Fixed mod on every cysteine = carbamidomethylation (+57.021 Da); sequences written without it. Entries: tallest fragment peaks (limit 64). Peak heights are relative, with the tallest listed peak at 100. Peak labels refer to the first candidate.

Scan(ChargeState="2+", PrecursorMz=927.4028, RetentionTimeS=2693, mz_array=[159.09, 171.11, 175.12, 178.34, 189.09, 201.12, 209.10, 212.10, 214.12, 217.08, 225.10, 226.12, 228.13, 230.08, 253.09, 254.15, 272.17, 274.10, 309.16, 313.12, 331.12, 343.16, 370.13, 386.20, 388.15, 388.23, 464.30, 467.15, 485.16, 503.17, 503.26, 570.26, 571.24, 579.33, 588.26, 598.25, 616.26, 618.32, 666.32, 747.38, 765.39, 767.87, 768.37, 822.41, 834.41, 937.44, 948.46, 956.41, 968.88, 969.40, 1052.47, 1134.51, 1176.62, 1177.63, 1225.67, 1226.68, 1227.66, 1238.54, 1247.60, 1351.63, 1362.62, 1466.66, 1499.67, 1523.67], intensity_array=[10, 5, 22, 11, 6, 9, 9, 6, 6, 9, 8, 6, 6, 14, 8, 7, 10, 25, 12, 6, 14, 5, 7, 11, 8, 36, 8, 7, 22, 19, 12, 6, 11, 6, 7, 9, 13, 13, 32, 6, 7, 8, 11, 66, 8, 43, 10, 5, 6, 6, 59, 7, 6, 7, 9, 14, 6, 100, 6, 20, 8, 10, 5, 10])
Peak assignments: 175.12 = y_1+ | 388.23 = y_3+ | 503.26 = y_4+ | 666.32 = y_5+ | 765.39 = y_6+ | 822.41 = y_7+ | 937.44 = y_8+ | 1052.47 = y_9+ | 1238.54 = y_10+ | 1351.63 = y_11+ | 1466.66 = y_12+ | 1523.67 = y_13+ | 230.08 = b_3+ | 331.12 = b_4+ | 388.15 = b_5+ | 503.17 = b_6+ | 616.26 = b_7+ | 747.38 = y_6-H2O+ | 313.12 = b_4-H2O+ | 370.13 = b_5-H2O+ | 485.16 = b_6-H2O+ | 598.25 = b_7-H2O+ | 588.26 = a_7+ | 189.09 = DT-CO internal | 214.12 = NV internal | 217.08 = DT internal | 274.10 = GDT internal | 159.09 = W immonium
Assignment: GGDTGDIWDDGVYDNVR
Chance of being right: 0.99
Modified residues: none
Calculated mass: 1852.7864 Da
Mass error: +2.5 ppm
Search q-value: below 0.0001
Source protein: Thiohydroximate-O-sulfate sulfur/sulfate-lyase (nitrile-forming) NSP4 (NSP4, O04316)
Position in protein: 158-174
Order not shown by the fragments: G1-D3, N15-V16

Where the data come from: The biological source of the sample is Arabidopsis thaliana. Conditions of this sample: material: whole seedlings; time: 11 days old. The peptides come from proteins digested with trypsin. Spectra were recorded on Orbitrap Fusion Lumos using HCD fragmentation.